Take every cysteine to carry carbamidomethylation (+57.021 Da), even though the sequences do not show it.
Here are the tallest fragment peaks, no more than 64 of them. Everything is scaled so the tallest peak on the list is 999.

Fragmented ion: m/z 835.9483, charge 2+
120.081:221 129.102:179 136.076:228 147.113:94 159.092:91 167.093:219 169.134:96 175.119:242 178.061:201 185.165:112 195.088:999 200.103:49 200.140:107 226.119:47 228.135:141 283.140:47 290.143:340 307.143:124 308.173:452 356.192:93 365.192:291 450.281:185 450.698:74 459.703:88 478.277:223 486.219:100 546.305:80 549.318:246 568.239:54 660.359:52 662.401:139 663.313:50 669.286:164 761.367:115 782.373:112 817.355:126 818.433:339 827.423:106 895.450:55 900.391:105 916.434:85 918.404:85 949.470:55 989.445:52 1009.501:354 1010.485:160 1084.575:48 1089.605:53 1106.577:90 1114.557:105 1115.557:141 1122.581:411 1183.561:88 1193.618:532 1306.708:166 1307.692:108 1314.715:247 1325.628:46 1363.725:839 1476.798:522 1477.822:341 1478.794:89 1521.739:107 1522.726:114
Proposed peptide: GHLGLAINLITYDDR (prob. 0.99)
Modifications: none
Chemical formula: C74H119N21O23
Calculated mass: 1669.8788 Da
Precursor error: +2.0 ppm
Backbone bonds with an ion: 12 of 14
Measured neutral mass: 1669.882 Da
Order not fixed by the main ion series: G1-H2, Y12-D13
Peaks accounted for: 136.076 [immonium Y], 167.093 [a2], 175.119 [y1], 195.088 [b2], 200.140 [internal-IN-CO], 228.135 [internal-IN], 290.143 [y2], 308.173 [b3], 365.192 [b4], 450.281 [a5], 478.277 [b5], 549.318 [b6], 568.239 [y4], 662.401 [b7], 669.286 [y5], 782.373 [y6], 827.423 [p-NH3^2], 895.450 [y7], 1009.501 [y8], 1122.581 [y9], 1193.618 [y10], 1306.708 [y11], 1363.725 [y12], 1476.798 [y13]

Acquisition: Species: Homo sapiens. Conditions of this sample: run type: fraction series; strain: Hep3B; material: cells; health: hepatocellular carcinoma; method: Q Exactive, data-dependent LC-MS/MS; fraction: fraction 14. Fragmentation = HCD.